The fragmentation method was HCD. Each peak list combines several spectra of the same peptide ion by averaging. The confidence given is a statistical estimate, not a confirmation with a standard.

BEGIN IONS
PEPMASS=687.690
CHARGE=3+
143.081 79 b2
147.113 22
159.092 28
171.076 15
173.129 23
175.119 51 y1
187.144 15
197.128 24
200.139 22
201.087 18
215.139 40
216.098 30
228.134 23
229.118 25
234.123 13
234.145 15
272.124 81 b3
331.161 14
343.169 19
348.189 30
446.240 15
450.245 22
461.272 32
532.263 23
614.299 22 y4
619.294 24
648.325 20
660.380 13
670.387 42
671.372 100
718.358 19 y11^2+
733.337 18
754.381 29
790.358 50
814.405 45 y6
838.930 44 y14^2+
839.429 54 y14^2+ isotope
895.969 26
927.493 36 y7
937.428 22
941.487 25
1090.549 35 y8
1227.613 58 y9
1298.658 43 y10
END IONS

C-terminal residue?
Arginine [R].

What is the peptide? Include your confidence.
AAEIAVAHAHYLSIEFYR
Estimated probability: 0.99
Next best: nothing close

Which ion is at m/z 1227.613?
The m/z 1227.613 peak is y9, meaning the last 9 residues (HYLSIEFYR), charge 1+.

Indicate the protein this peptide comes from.
Diguanylate cyclase DosC (dosC, P0AA89), residues 27 to 44.

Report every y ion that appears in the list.
y1, y4, y6, y7, y8, y9, y10, y11 and y14.

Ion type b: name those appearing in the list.
b2 and b3.